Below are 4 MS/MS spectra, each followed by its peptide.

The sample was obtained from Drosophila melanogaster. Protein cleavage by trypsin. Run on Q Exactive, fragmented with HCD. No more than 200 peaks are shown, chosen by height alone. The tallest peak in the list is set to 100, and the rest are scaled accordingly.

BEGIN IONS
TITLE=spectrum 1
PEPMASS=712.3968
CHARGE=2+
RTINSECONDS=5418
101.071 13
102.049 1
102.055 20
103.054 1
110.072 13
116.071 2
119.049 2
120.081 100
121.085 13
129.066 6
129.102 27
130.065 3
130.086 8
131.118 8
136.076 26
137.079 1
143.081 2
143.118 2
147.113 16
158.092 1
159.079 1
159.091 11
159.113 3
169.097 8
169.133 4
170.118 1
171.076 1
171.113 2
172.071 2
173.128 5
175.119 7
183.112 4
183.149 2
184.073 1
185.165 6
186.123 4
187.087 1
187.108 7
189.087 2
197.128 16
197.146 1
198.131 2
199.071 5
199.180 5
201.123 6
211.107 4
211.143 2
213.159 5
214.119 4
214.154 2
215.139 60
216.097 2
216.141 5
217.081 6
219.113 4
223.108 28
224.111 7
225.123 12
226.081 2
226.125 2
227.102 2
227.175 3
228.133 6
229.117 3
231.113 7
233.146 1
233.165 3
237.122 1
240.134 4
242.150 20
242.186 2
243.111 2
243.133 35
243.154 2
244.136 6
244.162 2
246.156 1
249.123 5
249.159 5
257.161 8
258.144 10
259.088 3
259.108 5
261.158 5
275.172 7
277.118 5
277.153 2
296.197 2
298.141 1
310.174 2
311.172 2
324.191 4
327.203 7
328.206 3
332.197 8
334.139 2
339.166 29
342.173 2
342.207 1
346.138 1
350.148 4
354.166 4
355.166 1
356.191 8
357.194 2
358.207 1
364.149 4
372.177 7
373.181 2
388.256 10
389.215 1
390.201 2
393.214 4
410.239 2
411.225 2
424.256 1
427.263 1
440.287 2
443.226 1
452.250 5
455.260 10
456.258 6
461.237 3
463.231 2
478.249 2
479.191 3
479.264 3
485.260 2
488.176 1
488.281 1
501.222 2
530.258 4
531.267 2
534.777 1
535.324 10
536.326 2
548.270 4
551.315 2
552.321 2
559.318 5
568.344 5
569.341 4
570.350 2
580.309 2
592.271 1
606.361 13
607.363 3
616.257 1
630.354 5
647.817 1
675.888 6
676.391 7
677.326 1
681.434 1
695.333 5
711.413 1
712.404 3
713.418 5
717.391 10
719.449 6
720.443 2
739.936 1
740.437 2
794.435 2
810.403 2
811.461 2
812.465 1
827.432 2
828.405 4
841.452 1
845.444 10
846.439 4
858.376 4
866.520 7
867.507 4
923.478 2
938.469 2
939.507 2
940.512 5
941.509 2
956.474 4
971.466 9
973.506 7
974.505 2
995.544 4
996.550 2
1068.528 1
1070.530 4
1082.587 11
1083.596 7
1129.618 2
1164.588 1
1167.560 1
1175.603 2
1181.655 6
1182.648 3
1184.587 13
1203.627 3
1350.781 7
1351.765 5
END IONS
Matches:
1. EIVSEFLAFIQK [99%]
PTMs: none
Matched intensity: 41%
Backbone bonds with an ion: 9 of 11
Annotated peaks: 120.081 (imm. F), 215.139 (a2), 243.133 (b2), 129.102 (y1-H2O), 102.055 (a1), 147.113 (y1), 606.361 (y5), 101.071 (imm. Q), 121.085 (imm. F 13C), 225.123 (b2-H2O), 1082.587 (y9), 388.256 (y3), 535.324 (y4), 258.144 (y2-NH3), 332.197 (int(FLA)), 130.086 (y1-NH3), 257.161 (y2-H2O), 275.172 (y2), 866.520 (y7), 1083.596 (y9 13C), 719.449 (y6), 244.136 (b2 13C), 1181.655 (y10), 216.141 (a2 13C), 324.191 (b3-H2O), 364.149 (int(SEF)), 607.363 (y5 13C), 479.264 (int(FLAF)), 461.237 (int(EFLA)), 1182.648 (y10 13C), 536.326 (y4 13C), 226.125 (b2-H2O 13C), 411.225 (b4-H2O), 390.201 (int(EFL)), 346.138 (int(SEF-H2O))

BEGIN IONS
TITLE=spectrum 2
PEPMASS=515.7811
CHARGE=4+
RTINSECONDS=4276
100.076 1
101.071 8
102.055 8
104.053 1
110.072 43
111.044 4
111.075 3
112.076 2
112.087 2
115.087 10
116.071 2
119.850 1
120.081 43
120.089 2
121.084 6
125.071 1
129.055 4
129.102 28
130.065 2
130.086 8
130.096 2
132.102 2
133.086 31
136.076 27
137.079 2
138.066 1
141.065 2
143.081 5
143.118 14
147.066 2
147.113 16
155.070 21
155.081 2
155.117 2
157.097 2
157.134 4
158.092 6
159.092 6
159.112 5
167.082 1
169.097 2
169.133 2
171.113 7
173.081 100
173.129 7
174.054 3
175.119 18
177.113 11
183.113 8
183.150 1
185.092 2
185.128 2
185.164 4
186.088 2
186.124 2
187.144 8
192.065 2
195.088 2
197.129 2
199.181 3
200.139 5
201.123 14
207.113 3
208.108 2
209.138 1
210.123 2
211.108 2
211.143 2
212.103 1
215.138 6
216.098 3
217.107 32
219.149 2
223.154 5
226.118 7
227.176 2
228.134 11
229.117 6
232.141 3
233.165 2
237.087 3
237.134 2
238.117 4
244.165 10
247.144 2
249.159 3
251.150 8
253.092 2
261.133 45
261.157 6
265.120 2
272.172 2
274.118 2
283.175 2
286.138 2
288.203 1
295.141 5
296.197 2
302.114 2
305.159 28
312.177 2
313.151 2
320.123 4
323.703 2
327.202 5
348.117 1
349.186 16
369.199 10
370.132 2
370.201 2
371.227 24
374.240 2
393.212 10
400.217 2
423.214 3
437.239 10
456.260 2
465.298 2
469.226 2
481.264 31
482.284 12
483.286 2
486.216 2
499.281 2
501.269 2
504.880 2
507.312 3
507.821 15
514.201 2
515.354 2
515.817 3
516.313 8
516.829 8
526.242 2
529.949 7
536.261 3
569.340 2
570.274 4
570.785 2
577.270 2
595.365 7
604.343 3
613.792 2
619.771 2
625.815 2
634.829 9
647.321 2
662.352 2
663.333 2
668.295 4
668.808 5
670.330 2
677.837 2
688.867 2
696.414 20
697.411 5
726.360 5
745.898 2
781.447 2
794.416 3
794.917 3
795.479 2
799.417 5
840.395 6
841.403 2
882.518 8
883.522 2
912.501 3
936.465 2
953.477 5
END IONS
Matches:
1. LNIVHFGGDPQSVTLLGHR [99%]
PTMs: none
Matched intensity: 22%
Backbone bonds with an ion: 10 of 18
Annotated peaks: 110.072 (imm. H), 120.081 (imm. F), 696.414 (y6), 175.119 (y1), 482.284 (y4), 228.134 (b2), 369.199 (y3), 101.071 (imm. Q), 882.518 (y8), 595.365 (y5), 121.084 (imm. F 13C), 158.092 (y1-NH3), 295.141 (int(PQS-H2O)), 953.477 (b9), 697.411 (y6 13C), 200.139 (a2), 327.202 (int(NIV)), 111.075 (imm. H 13C), 795.479 (y7), 483.286 (y4 13C), 883.522 (y8 13C), 112.087 (imm. R-NH3), 211.108 (b2-NH3), 210.123 (b2-H2O), 313.151 (int(PQS)), 936.465 (b9-NH3), 370.201 (y3 13C), 312.177 (y2)

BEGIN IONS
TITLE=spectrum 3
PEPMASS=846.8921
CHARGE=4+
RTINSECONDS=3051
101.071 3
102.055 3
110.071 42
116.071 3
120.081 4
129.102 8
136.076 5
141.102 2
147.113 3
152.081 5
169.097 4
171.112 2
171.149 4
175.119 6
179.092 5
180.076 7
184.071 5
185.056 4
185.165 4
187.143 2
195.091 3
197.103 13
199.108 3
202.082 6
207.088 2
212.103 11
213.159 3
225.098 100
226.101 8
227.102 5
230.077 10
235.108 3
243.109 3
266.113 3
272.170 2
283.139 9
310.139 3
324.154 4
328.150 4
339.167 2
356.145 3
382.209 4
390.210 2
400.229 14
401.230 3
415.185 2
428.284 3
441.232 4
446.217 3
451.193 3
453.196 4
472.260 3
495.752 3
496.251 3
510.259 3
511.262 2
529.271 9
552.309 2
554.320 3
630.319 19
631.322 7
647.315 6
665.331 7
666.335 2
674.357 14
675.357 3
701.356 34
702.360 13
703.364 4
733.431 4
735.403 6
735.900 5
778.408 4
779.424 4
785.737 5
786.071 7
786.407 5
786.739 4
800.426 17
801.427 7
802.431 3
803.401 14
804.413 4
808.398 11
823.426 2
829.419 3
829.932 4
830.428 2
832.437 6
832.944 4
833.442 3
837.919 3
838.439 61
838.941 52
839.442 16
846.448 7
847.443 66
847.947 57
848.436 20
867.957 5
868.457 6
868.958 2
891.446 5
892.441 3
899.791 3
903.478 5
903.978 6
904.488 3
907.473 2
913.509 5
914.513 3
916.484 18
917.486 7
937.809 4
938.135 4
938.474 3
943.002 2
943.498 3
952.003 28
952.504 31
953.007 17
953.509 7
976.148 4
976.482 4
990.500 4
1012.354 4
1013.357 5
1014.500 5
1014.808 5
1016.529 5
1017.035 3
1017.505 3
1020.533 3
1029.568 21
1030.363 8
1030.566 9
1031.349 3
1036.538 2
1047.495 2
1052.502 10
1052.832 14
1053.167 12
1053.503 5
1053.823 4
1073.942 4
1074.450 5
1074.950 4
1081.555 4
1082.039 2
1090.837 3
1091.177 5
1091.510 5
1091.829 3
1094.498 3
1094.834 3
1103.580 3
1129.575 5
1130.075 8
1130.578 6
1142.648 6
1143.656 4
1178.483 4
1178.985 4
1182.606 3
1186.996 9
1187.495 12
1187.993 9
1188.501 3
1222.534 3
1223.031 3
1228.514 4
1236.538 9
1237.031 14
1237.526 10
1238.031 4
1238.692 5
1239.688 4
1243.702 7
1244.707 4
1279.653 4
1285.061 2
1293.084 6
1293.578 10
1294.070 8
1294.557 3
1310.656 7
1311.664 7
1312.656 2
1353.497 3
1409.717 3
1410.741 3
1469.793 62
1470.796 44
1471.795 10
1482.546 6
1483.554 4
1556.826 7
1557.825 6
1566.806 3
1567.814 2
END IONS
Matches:
1. NDDDDDRPSPPEEPAAGPRDPEVLVATEQRP [99%]
PTMs: none
Matched intensity: 34%
Backbone bonds with an ion: 19 of 30
Annotated peaks: 701.356 (y6), 952.504 (y18^2 13C), 952.003 (y18^2), 630.319 (y5), 800.426 (y7), 953.007 (y18^2 13C2), 1052.832 (y29^3 13C), 400.229 (y3), 1237.031 (b23^2 13C), 702.360 (y6 13C), 1187.495 (b22^2 13C), 1053.167 (y29^3 13C2), 1237.526 (b23^2 13C2), 1052.502 (y29^3), 230.077 (b2), 1293.578 (b24^2 13C), 1186.996 (b22^2), 1187.993 (b22^2 13C2), 529.271 (y4), 1236.538 (b23^2), 1130.075 (y21^2 13C), 1030.363 (b9), 1294.070 (b24^2 13C2), 801.427 (y7 13C), 786.071 (y22^3 13C), 631.322 (y5 13C), 953.509 (y18^2 13C3), 202.082 (a2), 1482.546 (b13), 868.457 (y16^2 13C), 1130.578 (y21^2 13C2), 1293.084 (b24^2), 903.978 (y17^2 13C), 832.437 (y15^2), 1091.177 (y30^3 13C), 1074.450 (b20^2 13C), 785.737 (y22^3), 1053.503 (y29^3 13C3), 1129.575 (y21^2), 903.478 (y17^2), 786.407 (y22^3 13C2), 913.509 (y8), 1016.529 (y19^2), 867.957 (y16^2), 1091.510 (y30^3 13C2), 1013.357 (b9-NH3), 453.196 (int(PPEE)), 1238.031 (b23^2 13C3), 1483.554 (b13 13C), 786.739 (y22^3 13C3), 703.364 (y6 13C2), 1073.942 (b20^2), 1012.354 (b9-H2O), 1178.483 (b22-NH3^2), 832.944 (y15^2 13C), 1074.950 (b20^2 13C2), 1178.985 (b22-NH3^2 13C), 324.154 (int(PPE)), 1017.035 (y19^2 13C), 833.442 (y15^2 13C2), 943.498 (y18-NH3^2), 101.071 (imm. Q), 1090.837 (y30^3), 116.071 (y1), 102.055 (imm. E), 401.230 (y3 13C), 1188.501 (b22^2 13C3), 356.145 (int(PEE)), 914.513 (y8 13C), 1353.497 (b12), 802.431 (y7 13C2), 272.170 (y2), 868.958 (y16^2 13C2), 823.426 (y15-H2O^2), 943.002 (y18-H2O^2), 511.262 (y4-H2O)

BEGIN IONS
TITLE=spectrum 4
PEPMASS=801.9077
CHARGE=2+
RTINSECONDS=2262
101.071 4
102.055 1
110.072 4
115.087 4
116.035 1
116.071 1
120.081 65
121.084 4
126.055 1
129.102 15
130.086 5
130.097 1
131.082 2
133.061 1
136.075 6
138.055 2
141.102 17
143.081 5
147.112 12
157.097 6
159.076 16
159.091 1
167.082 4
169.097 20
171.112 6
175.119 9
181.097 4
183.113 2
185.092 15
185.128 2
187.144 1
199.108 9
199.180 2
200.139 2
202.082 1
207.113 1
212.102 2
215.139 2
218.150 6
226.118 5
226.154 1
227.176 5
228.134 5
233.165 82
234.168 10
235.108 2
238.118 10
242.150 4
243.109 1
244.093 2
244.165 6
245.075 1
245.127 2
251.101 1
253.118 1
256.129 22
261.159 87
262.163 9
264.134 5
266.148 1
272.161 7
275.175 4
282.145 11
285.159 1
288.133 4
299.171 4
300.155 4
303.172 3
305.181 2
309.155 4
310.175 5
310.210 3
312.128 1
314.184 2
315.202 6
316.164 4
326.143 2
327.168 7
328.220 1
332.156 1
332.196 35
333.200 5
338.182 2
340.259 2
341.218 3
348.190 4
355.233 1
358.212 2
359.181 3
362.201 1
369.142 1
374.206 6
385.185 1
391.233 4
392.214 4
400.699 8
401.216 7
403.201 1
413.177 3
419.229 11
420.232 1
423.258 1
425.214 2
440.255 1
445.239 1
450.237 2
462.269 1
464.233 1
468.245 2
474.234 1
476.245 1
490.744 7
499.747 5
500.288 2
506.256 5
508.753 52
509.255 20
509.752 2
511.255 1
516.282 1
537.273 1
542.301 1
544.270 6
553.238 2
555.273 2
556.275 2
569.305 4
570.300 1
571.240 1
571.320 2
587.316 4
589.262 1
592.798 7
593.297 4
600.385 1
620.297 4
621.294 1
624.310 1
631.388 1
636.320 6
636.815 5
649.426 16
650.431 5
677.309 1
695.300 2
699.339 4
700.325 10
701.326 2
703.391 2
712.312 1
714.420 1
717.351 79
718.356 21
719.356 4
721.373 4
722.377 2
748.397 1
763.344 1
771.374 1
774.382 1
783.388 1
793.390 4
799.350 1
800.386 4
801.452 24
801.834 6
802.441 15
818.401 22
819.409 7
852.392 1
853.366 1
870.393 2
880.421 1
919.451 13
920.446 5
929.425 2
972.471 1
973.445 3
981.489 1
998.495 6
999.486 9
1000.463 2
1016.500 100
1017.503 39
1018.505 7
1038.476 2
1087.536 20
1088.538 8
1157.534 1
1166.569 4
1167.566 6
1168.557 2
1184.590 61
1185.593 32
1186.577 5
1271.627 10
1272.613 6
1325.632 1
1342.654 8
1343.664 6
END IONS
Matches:
1. FLASPAPTTPNNSSAK [99%]
PTMs: none
Matched intensity: 78%
Backbone bonds with an ion: 14 of 15
Annotated peaks: 1016.500 (y10), 261.159 (b2), 233.165 (a2), 717.351 (y7), 120.081 (imm. F), 1184.590 (y12), 508.753 (y10^2), 1017.503 (y10 13C), 332.196 (b3), 1185.593 (y12 13C), 818.401 (y8), 256.129 (int(ASP)), 718.356 (y7 13C), 1087.536 (y11), 169.097 (int(PA)), 509.255 (y10^2 13C), 141.102 (int(PA-CO)), 159.076 (int(AS)), 129.102 (y1-H2O), 185.092 (int(SP)), 919.451 (y9), 147.112 (y1), 419.229 (b4), 282.145 (int(PTT-H2O)), 238.118 (int(ASP-H2O)), 234.168 (a2 13C), 700.325 (y7-NH3), 1271.627 (y13), 199.108 (int(PT)), 262.163 (b2 13C), 400.699 (y8-H2O^2), 1088.538 (y11 13C), 1342.654 (y14), 401.216 (b4-H2O), 327.168 (int(ASPA)), 819.409 (y8 13C), 1018.505 (y10 13C2), 592.798 (y12^2), 272.161 (int(LAS)), 998.495 (y10-H2O), 374.206 (y4-H2O), 171.112 (int(PT-CO)), 157.097 (int(SP-CO)), 1167.566 (y12-NH3), 544.270 (y11^2), 218.150 (y2), 636.320 (y13^2), 1343.664 (y14 13C), 506.256 (y5), 130.086 (y1-NH3), 920.446 (y9 13C), 333.200 (b3 13C), 499.747 (y10-H2O^2), 699.339 (y7-H2O), 392.214 (y4), 121.084 (imm. F 13C), 1166.569 (y12-H2O), 719.356 (y7 13C2), 300.155 (int(PTT)), 587.316 (b6), 620.297 (y6), 793.390 (precursor-NH3^2), 181.097 (int(PT-H2O)), 167.082 (int(SP-H2O)), 569.305 (b6-H2O), 391.233 (a4), 593.297 (y12^2 13C), 413.177 (int(PNNS)), 185.128 (int(LA)), 326.143 (int(PNN)), 305.181 (y3), 509.752 (y10^2 13C2), 131.082 (int(AS-CO)), 701.326 (y7-NH3 13C), 314.184 (b3-H2O), 212.102 (int(PN)), 468.245 (int(PAPTT)), 200.139 (y2-H2O), 516.282 (b5), 1325.632 (y14-NH3), 266.148 (int(PAP)), 420.232 (b4 13C), 202.082 (int(NS))